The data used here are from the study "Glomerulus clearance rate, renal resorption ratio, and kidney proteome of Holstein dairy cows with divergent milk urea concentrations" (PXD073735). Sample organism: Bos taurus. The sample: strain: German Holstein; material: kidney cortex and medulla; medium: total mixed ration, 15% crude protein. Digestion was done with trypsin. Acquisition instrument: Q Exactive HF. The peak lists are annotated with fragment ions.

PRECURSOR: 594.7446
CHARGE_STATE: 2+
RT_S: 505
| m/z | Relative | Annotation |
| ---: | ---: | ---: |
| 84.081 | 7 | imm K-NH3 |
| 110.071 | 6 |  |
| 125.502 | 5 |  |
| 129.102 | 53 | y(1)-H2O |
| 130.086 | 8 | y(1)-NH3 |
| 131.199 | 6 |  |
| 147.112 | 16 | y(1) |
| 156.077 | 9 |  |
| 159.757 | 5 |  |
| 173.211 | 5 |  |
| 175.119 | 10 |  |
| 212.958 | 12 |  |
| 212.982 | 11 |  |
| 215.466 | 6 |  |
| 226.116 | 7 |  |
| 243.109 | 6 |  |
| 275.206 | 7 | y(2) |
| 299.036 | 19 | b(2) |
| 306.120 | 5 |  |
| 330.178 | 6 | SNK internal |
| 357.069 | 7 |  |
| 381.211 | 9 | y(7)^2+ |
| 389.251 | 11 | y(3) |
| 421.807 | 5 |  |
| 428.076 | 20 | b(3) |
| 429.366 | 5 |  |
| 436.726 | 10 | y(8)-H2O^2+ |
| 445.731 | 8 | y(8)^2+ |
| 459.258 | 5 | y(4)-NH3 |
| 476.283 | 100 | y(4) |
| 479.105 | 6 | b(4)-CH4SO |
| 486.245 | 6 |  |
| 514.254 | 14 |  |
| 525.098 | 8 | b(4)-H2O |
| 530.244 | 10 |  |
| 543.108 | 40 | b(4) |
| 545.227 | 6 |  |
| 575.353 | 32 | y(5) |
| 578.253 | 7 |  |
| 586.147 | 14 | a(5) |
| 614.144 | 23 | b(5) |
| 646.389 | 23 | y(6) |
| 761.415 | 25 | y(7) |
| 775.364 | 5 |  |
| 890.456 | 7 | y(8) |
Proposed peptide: M(ox)C(triox)EDAVSNKK, highly likely
Elemental formula: C44H77N13O21S2
Monoisotopic mass: 1187.4798 Da
Mass error: -4.4 ppm
Share of listed intensity explained: 74%
Cleavages seen: 8 of 9
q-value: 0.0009
From protein: UDP-glucuronosyltransferase (LOC100140261, A0A3Q1M7T0)
Location: 129-138
Taxon: Bos taurus
Observed mass: 1187.475 Da